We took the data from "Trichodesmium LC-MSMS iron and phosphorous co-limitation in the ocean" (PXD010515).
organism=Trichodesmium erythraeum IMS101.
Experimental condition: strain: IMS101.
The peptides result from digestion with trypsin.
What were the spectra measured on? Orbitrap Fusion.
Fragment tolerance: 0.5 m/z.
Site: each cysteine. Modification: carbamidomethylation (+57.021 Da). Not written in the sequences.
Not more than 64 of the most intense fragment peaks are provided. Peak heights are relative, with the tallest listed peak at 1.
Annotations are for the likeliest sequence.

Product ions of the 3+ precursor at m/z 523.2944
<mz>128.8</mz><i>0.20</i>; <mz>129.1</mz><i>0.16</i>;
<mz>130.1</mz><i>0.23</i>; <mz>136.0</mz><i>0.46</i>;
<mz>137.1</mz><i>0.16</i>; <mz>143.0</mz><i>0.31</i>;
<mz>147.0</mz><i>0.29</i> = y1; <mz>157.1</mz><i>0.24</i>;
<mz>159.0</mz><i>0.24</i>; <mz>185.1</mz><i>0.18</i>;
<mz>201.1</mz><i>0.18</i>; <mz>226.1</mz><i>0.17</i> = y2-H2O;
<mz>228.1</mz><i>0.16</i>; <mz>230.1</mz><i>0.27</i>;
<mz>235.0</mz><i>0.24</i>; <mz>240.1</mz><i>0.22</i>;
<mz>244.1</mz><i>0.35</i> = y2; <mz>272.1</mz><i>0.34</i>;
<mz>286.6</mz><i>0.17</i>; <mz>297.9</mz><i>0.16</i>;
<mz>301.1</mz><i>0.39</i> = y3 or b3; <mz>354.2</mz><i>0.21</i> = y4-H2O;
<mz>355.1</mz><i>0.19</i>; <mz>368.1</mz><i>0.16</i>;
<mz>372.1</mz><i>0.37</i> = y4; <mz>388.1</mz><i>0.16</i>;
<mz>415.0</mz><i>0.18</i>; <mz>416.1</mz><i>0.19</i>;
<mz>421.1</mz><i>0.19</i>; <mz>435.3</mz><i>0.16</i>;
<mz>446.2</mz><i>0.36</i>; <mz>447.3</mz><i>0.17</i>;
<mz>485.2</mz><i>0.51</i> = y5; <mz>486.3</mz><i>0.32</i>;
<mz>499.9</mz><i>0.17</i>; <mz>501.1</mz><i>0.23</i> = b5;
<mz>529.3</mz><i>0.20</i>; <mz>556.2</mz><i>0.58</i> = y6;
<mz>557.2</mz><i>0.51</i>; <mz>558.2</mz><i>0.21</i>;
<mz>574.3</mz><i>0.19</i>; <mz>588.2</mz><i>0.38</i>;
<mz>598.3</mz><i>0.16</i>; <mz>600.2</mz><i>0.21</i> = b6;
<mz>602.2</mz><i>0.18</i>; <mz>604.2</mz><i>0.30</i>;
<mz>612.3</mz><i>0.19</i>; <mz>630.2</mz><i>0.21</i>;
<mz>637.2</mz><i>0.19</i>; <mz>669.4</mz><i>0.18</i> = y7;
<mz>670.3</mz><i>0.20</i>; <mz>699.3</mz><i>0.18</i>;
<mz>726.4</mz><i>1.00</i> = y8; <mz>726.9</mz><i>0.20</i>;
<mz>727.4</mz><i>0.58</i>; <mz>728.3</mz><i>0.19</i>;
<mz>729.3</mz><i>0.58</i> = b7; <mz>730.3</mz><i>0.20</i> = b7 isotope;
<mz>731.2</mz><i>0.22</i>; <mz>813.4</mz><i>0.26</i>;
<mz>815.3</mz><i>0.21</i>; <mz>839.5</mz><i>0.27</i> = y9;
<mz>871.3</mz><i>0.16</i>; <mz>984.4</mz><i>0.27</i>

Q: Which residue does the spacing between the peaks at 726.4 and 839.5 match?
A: The interval measures 113.1 and matches leucine or isoleucine (L/I), residue mass 113.1.

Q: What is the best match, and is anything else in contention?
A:
  GKDEAVELGLAIAGPK | 99%